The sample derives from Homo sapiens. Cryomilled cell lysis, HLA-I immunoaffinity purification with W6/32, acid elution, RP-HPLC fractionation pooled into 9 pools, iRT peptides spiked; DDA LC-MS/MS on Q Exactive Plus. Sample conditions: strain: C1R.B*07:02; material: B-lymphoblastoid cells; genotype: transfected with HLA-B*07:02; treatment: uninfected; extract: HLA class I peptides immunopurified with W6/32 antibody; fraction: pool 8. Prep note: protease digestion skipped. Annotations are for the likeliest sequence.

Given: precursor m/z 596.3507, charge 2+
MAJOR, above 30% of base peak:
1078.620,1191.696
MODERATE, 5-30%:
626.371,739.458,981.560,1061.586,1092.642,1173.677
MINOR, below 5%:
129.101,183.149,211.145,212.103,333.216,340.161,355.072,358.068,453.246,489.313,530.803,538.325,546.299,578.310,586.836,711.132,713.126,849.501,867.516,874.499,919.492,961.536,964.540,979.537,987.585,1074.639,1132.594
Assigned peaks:
| m/z | ion |
|---|---|
| 1191.696 | precursor |
| 1078.620 | y9 |
| 981.560 | y8 |
| 626.371 | y5 |
| 1061.586 | y9-NH3 |
| 739.458 | y6 |
| 987.585 | b8 |
| 867.516 | y7 |
| 453.246 | b4 |
| 964.540 | y8-NH3 |
| 489.313 | y4 |
| 849.501 | y7-H2O |
| 340.161 | internal-PNQ |
| 183.149 | a2 |
| 530.803 | y9-H2O++ |
| 211.145 | b2 |
| 212.103 | internal-PN |
| 333.216 | y3 |
Best candidate: LPNQLHRKSV (firm, 99%)
PTMs: none; Error: -1.3 ppm; Bond coverage: 8 of 9; Source protein: Septin-1 (SEPTIN1, Q8WYJ6); Protein positions: 16-25; Taxon: Homo sapiens; Neutral mass: 1190.687 Da; Order taken from the database: S9-V10